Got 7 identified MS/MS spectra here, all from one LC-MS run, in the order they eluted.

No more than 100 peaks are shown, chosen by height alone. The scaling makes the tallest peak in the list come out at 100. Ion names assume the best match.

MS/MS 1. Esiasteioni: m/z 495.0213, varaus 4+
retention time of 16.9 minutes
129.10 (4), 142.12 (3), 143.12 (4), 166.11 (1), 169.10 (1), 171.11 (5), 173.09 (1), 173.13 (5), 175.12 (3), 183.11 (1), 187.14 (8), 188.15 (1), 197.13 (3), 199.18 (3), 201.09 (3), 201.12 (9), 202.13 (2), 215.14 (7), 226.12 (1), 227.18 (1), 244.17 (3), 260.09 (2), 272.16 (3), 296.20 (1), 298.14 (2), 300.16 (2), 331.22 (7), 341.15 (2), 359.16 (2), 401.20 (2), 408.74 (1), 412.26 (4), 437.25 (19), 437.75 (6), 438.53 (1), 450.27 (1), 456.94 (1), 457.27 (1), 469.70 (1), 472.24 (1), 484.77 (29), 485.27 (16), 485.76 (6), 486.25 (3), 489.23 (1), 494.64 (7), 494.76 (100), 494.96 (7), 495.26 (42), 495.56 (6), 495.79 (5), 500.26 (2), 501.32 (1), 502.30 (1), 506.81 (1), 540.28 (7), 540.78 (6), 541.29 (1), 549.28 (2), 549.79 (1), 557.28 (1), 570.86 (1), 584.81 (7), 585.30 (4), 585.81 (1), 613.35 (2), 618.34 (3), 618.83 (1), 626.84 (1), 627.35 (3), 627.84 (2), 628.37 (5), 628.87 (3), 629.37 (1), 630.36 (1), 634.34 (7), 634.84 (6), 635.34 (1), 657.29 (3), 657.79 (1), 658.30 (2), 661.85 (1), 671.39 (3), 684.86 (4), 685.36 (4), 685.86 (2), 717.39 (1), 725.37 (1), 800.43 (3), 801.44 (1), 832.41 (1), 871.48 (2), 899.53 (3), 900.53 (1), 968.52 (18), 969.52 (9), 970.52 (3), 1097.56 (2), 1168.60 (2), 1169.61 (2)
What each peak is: 175.12: y1; 226.12: b2-H2O; 501.32: y5; 618.34: y13++; 661.85: y14++; 725.37: b8-NH3
Proposed peptide: DKGIVAASAGNHAQGVALAAR
Probability: 90%
Other candidates: none
Calculated monoisotopic mass: 1976.0552 Da | Explained intensity: 2% | Cleavages seen: 4 of 20 | Species: Akkermansia muciniphila
Probable second peptide in the scan: ITVAEPAEMKPAPK/3 at m/z 494.61, with 215.14: b2; 244.17: y2; 412.26: y4; 671.39: y6; 800.43: y7; 871.48: y8; 968.52: y9

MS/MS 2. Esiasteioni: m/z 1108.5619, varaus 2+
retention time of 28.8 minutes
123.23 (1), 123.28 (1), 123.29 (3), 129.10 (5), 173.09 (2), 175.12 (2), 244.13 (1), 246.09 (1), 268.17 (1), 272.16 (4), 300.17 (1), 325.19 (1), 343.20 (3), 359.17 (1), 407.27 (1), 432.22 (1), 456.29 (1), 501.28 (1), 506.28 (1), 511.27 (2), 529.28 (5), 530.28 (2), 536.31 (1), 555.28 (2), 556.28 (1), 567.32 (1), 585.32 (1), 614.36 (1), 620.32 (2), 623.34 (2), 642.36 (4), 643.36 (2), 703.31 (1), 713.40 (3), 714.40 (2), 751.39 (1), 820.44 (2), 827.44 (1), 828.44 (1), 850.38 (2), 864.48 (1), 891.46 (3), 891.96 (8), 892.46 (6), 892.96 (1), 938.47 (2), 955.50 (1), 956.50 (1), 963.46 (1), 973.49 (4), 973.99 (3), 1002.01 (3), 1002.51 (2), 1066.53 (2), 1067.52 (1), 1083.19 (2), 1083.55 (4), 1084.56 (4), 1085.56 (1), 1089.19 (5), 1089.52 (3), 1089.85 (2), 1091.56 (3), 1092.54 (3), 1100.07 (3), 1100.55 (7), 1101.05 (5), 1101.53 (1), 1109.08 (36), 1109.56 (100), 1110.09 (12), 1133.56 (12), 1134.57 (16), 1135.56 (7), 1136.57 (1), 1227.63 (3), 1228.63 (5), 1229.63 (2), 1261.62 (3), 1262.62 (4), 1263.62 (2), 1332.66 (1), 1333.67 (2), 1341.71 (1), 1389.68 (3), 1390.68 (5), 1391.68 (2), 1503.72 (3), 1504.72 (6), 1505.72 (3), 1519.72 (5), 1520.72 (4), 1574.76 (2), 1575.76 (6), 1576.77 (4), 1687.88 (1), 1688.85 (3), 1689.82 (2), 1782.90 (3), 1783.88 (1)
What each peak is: 175.12: y1; 325.19: b3-H2O; 343.20: b3; 501.28: a4; 506.28: y4; 511.27: b4-H2O; 529.28: b4; 530.28: b4 isotope; 620.32: y5; 642.36: b5; 643.36: b5 isotope; 713.40: b6; 714.40: b6 isotope; 820.44: y7; 827.44: b7; 828.44: b7 isotope; 938.47: b9-NH3; 955.50: b9; 956.50: b9 isotope; 1066.53: b10-NH3; 1083.55: b10; 1084.56: b10 isotope; 1085.56: b10 2nd isotope; 1133.56: y10; 1134.57: y10 isotope; 1135.56: y10 2nd isotope; 1136.57: y10 3rd isotope; 1261.62: y11; 1332.66: y12; 1389.68: y13; 1390.68: y13 isotope; 1391.68: y13 2nd isotope; 1503.72: y14; 1574.76: y15
Proposed peptide: VDKWLANGAQPSETVNSMIR
Probability: 99%
Other candidates: none
Calculated monoisotopic mass: 2215.1056 Da | Explained intensity: 25% | Cleavages seen: 12 of 19 | Species: Akkermansia muciniphila

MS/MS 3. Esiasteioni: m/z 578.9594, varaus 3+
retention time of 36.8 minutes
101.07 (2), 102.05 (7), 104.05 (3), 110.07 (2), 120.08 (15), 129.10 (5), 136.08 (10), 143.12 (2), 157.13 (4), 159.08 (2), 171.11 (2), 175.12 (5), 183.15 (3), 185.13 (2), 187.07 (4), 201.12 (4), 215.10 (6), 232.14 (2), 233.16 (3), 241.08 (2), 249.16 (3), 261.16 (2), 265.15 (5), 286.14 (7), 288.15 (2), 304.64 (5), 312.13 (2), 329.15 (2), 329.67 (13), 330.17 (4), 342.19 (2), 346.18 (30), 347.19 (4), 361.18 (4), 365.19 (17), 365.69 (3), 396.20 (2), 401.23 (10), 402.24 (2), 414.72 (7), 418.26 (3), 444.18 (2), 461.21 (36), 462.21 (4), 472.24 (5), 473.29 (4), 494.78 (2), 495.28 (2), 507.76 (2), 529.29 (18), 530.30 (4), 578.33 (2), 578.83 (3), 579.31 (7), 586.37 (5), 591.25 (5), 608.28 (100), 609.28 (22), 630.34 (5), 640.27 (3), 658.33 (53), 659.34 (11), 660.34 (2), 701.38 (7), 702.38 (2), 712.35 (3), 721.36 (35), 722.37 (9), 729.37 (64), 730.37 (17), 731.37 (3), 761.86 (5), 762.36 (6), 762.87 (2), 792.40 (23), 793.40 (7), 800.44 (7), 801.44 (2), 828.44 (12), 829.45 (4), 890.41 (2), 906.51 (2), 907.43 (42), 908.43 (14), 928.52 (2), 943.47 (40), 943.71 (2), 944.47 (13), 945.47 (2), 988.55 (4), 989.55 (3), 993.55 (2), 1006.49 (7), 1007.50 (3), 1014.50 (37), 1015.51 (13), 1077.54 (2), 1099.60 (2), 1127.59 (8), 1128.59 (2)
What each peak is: 101.07: Imm-Q; 102.05: Imm-E; 104.05: Imm-M; 120.08: Imm-F; 143.12: AV-CO internal; 157.13: AL-CO internal; 159.08: DA-CO internal; 171.11: AV internal; 175.12: y1; 185.13: AL internal; 187.07: DA internal; 215.10: VD internal; 232.14: y2; 233.16: LF-CO internal; 261.16: LF internal; 265.15: b4++; 286.14: AVD internal; 288.15: b2; 304.64: y5++; 329.15: y3-NH3; 329.67: b5++; 330.17: b5++ isotope; 346.18: y3; 347.19: y3 isotope; 361.18: y6++; 365.19: b6++; 365.69: b6++ isotope; 401.23: b3; 402.24: b3 isotope; 414.72: b7++; 444.18: y4-NH3; 461.21: y4; 462.21: y4 isotope; 472.24: b8++; 507.76: b9++; 529.29: b4; 530.30: b4 isotope; 591.25: y5-NH3; 608.28: y5; 609.28: y5 isotope; 630.34: a5; 658.33: b5; 659.34: b5 isotope; 660.34: b5 2nd isotope; 701.38: a6; 702.38: a6 isotope; 712.35: b6-NH3; 721.36: y6; 722.37: y6 isotope; 729.37: b6; 730.37: b6 isotope; 731.37: b6 2nd isotope; 792.40: y7; 793.40: y7 isotope; 800.44: a7; 801.44: a7 isotope; 828.44: b7; 890.41: y8-NH3; 907.43: y8; 908.43: y8 isotope; 943.47: b8; 944.47: b8 isotope; 945.47: b8 2nd isotope; 1006.49: y9; 1007.50: y9 isotope; 1014.50: b9; 1015.51: b9 isotope; 1099.60: a10; 1127.59: b10; 1128.59: b10 isotope
Proposed peptide: RMLQEAVDALFDNGR
Probability: 99%
Other candidates: none
Calculated monoisotopic mass: 1733.8519 Da | Explained intensity: 89% | Cleavages seen: 13 of 14 | Species: Akkermansia muciniphila

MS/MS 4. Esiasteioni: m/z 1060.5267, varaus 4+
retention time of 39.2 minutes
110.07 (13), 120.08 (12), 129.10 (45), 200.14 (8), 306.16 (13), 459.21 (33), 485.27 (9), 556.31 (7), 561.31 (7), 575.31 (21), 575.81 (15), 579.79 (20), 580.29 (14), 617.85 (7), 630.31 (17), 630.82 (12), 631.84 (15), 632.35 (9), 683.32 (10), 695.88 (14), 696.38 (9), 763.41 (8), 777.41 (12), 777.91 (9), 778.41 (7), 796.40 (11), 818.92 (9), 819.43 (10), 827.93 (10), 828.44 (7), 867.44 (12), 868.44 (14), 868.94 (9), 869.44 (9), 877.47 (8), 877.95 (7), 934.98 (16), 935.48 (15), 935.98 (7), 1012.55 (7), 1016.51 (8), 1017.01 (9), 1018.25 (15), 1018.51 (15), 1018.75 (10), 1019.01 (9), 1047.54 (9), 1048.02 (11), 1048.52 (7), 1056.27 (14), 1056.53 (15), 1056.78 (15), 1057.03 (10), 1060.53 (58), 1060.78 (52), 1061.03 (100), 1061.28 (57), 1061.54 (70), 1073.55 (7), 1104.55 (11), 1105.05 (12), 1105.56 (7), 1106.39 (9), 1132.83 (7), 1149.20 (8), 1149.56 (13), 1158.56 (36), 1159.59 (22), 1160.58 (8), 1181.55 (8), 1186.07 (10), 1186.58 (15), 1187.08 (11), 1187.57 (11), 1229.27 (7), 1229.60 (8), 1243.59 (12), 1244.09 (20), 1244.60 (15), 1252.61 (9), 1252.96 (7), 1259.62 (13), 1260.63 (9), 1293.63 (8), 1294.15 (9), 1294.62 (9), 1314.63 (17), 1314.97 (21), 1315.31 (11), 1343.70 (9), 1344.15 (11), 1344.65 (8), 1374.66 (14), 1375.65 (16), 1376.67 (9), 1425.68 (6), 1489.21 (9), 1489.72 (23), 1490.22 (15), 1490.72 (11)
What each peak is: 110.07: Imm-H; 120.08: Imm-F; 200.14: AK internal; 306.16: y2; 485.27: b5; 556.31: b6; 575.31: b12++; 575.81: b12++ isotope; 579.79: y10++; 580.29: y10++ isotope; 630.31: y11++; 630.82: y11++ isotope; 631.84: b13++; 632.35: b13++ isotope; 683.32: y5; 695.88: b15++; 696.38: b15++ isotope; 777.41: b16++; 777.91: b16++ isotope; 778.41: b16++ 2nd isotope; 796.40: y6; 818.92: b17-H2O++; 827.93: b17++; 828.44: b17++ isotope; 867.44: y7; 877.47: b18++; 934.98: b19++; 935.48: b19++ isotope; 935.98: b19++ 2nd isotope; 1012.55: b11; 1016.51: b20++; 1017.01: b20++ isotope; 1047.54: y19++; 1056.27: prec-NH3++++; 1056.53: prec-NH3++++ isotope; 1056.78: prec-NH3++++ 2nd isotope; 1057.03: prec-NH3++++ 3rd isotope; 1060.53: prec++++; 1060.78: prec++++ isotope; 1061.03: prec++++ 2nd isotope; 1061.28: prec++++ 3rd isotope; 1104.55: y20++; 1105.05: y20++ isotope; 1158.56: y10; 1186.07: y21++; 1186.58: y21++ isotope; 1187.08: y21++ 2nd isotope; 1243.59: y22++; 1244.09: b25-NH3++; 1244.60: b25-NH3++ isotope; 1252.61: b25++; 1259.62: y11; 1294.15: b26-H2O++; 1294.62: b26-NH3++; 1374.66: y12; 1489.21: y27++; 1489.72: y27++ isotope; 1490.22: y27++ 2nd isotope; 1490.72: y27++ 3rd isotope
Proposed peptide: VAKGEAGGITQHIGAYTVDYNGSTLTFLDTPGHAIFTEMR
Probability: 99%
Other candidates: none
Calculated monoisotopic mass: 4238.0743 Da | Explained intensity: 64% | Cleavages seen: 20 of 39 | Species: Akkermansia muciniphila

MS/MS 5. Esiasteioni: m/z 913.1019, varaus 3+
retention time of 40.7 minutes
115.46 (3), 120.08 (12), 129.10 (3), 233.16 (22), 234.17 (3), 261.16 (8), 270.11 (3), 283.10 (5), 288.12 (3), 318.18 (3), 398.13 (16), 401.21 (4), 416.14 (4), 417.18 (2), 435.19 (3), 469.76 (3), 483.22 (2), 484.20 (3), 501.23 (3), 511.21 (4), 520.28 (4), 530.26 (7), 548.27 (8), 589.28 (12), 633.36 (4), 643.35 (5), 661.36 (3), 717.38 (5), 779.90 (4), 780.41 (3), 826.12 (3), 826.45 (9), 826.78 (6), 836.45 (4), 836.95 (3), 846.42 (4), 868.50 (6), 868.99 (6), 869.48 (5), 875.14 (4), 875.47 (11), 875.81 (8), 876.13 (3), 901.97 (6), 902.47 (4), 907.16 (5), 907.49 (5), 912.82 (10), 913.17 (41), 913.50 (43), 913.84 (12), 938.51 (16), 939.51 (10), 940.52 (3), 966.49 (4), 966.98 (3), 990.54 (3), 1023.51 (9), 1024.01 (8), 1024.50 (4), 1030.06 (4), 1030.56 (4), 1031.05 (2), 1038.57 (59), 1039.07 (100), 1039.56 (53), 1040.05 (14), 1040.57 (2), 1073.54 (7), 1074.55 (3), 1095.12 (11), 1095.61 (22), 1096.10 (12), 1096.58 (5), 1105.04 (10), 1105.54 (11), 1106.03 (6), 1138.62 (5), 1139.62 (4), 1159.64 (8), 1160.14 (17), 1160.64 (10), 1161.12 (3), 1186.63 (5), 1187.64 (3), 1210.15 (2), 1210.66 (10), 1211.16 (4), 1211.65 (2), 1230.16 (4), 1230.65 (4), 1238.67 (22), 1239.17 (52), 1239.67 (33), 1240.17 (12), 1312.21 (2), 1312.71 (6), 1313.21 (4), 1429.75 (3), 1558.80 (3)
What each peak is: 129.10: y1-H2O; 283.10: b3-H2O; 398.13: b4-H2O; 416.14: b4; 511.21: b5-H2O; 589.28: y5; 643.35: y11++; 717.38: y6; 779.90: y14++; 780.41: y14++ isotope; 836.45: y15++; 836.95: y15++ isotope; 846.42: y7; 901.97: y16++; 966.49: y17++; 966.98: y17++ isotope; 1023.51: y18++; 1024.01: y18++ isotope; 1024.50: y18++ 2nd isotope; 1073.54: y9; 1074.55: y9 isotope; 1105.04: y19++; 1105.54: y19++ isotope; 1106.03: y19++ 2nd isotope; 1186.63: y10; 1187.64: y10 isotope; 1429.75: y13; 1558.80: y14
Proposed peptide: EGNDLYNEMIESGVINLEKPEESK
Probability: 99%
Other candidates: none
Calculated monoisotopic mass: 2736.2800 Da | Explained intensity: 16% | Cleavages seen: 14 of 23 | Species: Akkermansia muciniphila
Probable second peptide in the scan: LFGTEIPNEKRIEASLPYIYGIGR/3 at m/z 912.83, with 261.16: b2; 318.18: b3; 548.27: b5; 661.36: b6; 938.51: y8; 1138.62: y10

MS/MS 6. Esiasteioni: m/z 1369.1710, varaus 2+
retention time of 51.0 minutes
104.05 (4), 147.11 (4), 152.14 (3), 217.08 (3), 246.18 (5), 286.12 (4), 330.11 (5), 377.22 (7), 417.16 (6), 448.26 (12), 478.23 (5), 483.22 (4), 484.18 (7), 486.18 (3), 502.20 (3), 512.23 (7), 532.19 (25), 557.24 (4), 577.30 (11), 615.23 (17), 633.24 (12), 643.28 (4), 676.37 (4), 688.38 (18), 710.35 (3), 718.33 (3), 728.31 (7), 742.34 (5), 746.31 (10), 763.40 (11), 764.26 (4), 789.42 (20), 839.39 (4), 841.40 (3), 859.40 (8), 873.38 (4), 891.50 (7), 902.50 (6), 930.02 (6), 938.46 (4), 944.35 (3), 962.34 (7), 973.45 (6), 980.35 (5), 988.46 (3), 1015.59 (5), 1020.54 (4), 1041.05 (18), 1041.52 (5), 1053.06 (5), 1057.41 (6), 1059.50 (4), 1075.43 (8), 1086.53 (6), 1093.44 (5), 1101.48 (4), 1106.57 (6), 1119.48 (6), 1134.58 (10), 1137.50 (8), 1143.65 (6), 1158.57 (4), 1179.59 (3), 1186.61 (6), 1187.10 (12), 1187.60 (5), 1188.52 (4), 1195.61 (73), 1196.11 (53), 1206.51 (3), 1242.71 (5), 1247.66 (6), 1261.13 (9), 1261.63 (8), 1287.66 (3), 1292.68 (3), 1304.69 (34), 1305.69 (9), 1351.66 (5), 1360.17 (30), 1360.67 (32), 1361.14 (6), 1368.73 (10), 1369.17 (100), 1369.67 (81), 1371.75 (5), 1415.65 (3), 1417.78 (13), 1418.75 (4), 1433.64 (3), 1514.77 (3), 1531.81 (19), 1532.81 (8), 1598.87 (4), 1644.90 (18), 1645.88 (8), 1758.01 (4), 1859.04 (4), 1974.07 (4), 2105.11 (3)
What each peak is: 104.05: Imm-M; 147.11: y1; 217.08: b2; 246.18: y2; 286.12: MPG internal; 330.11: b3-H2O; 377.22: y3; 417.16: MPGM internal; 448.26: y4; 484.18: b5-H2O; 502.20: b5; 532.19: PGMMD internal; 577.30: y5; 615.23: b6-H2O; 633.24: b6; 676.37: y6; 763.40: y7; 891.50: y8; 930.02: y17++; 962.34: b9-H2O; 980.35: b9; 1020.54: y9; 1053.06: y19++; 1075.43: b10-H2O; 1093.44: b10; 1134.58: y10; 1186.61: y22-H2O++; 1187.10: y22-NH3++; 1187.60: y22-NH3++ isotope; 1188.52: b11-H2O; 1195.61: y22++; 1196.11: y22++ isotope; 1206.51: b11; 1247.66: y11; 1261.13: y23++; 1261.63: y23++ isotope; 1287.66: y12-NH3; 1304.69: y12; 1305.69: y12 isotope; 1360.17: prec-H2O++; 1360.67: prec-H2O++ isotope; 1369.17: prec++; 1369.67: prec++ isotope; 1415.65: b13-H2O; 1417.78: y13; 1433.64: b13; 1514.77: y14-NH3; 1531.81: y14; 1532.81: y14 isotope; 1644.90: y15; 1859.04: y17; 1974.07: y18; 2105.11: y19
Proposed peptide: ESMPGMMDTILNLGLNEKSVEAMVK
Probability: 99%
Other candidates: none
Calculated monoisotopic mass: 2736.3206 Da | Explained intensity: 73% | Cleavages seen: 22 of 24 | Species: Akkermansia muciniphila

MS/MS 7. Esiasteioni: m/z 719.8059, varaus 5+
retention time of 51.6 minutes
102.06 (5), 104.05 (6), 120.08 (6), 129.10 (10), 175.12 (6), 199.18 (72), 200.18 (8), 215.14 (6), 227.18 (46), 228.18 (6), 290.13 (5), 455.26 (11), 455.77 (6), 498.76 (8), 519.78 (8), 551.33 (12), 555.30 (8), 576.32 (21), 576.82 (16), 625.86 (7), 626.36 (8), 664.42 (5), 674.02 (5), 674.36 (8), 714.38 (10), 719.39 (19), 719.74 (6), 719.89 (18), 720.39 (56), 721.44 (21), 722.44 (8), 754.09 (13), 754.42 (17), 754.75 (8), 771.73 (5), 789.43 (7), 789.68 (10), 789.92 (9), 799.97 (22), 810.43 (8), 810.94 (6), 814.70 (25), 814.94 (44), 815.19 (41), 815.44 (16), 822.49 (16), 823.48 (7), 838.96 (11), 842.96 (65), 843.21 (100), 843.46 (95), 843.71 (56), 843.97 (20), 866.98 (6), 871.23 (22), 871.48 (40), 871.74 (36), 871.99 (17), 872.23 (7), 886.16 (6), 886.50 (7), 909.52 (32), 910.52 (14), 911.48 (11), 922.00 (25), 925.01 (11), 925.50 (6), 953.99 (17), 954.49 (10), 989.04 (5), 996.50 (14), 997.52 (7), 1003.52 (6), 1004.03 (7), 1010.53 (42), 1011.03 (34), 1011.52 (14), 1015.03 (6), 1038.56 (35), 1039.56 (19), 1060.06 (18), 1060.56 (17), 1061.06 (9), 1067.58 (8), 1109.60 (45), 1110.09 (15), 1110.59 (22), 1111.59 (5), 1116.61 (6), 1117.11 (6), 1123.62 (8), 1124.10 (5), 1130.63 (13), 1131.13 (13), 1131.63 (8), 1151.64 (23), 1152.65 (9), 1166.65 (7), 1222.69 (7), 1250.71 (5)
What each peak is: 102.06: Imm-E; 120.08: Imm-F; 175.12: y1; 199.18: a2; 200.18: a2 isotope; 227.18: b2; 228.18: b2 isotope; 455.26: y8++; 455.77: y8++ isotope; 519.78: y9++; 551.33: y4; 576.32: y10++; 576.82: y10++ isotope; 625.86: y11++; 626.36: y11++ isotope; 664.42: y5; 721.44: y6; 722.44: y6 isotope; 754.09: y20+++; 754.42: y20+++ isotope; 754.75: y20+++ 2nd isotope; 810.94: y15++; 822.49: y7; 909.52: y8; 910.52: y8 isotope; 925.01: y17++; 989.04: y18++; 1038.56: y9; 1039.56: y9 isotope; 1123.62: b20++; 1130.63: y20++; 1131.13: y20++ isotope; 1131.63: y20++ 2nd isotope; 1151.64: y10; 1152.65: y10 isotope; 1222.69: b11; 1250.71: y11
Proposed peptide: ILITVERDPANLPWKDLGVDVVLESTGLFTKR
Probability: 99%
Other candidates: none
Calculated monoisotopic mass: 3593.9821 Da | Explained intensity: 31% | Cleavages seen: 16 of 31 | Species: Akkermansia muciniphila

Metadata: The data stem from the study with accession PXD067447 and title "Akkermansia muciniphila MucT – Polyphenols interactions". The sample was prepared from Akkermansia muciniphila ATCC BAA-835. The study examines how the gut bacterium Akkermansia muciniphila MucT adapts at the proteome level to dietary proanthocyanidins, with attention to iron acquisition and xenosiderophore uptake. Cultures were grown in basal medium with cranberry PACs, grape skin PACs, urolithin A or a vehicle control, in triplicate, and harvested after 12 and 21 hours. The sample: strain: MucT (ATCC BAA-835); material: cells; medium: basal medium; treatment: vehicle control; time: 12 h. The protease here was trypsin. Instrument: Orbitrap Exploris 480; fragmentation: HCD.